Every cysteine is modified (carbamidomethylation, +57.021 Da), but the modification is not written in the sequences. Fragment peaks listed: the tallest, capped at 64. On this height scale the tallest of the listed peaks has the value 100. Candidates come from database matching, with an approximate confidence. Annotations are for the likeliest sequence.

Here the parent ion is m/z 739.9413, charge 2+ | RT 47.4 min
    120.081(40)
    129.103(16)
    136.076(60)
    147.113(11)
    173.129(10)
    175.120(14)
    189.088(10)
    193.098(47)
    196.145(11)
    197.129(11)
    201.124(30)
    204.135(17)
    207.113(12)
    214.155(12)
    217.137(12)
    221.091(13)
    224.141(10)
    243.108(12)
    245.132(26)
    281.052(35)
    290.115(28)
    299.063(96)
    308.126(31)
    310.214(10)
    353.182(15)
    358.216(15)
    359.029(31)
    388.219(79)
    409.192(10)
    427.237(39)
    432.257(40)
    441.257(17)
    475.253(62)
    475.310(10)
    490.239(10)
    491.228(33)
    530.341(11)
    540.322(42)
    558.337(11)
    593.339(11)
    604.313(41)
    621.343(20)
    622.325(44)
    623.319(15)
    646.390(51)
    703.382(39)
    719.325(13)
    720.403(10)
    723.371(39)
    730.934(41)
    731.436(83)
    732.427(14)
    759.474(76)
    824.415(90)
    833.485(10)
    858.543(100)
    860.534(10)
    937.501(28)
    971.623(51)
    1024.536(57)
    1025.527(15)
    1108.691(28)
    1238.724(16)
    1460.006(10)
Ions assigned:
| m/z | ion |
|---|---|
| 175.12 | y1 |
| 214.16 | a2 |
| 224.14 | b2-H2O |
| 353.18 | b3-H2O |
| 432.26 | y4 |
| 490.24 | b4-H2O |
| 491.23 | b4-NH3 |
| 593.34 | a5 |
| 604.31 | b5-NH3 |
| 621.34 | b5 |
| 646.39 | y6 |
| 703.38 | b6-NH3 |
| 720.40 | b6 |
| 730.93 | p-H2O++ |
| 731.44 | p-NH3++ |
| 759.47 | y7 |
| 833.49 | b7 |
| 858.54 | y8 |
| 971.62 | y9 |
| 1108.69 | y10 |
Best candidate: QIEHLVITLGSLR [very high, 99%]
Calculated monoisotopic mass: 1477.8617 Da
From protein: Nuclear receptor-interacting protein 3 (NRIP3, Q9NQ35)
Location: 167-179
Organism: Homo sapiens
Order taken from the database: Q1-E3, T8-L9, G10-L12

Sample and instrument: Sample organism: Homo sapiens. Precursors were fragmented using HCD.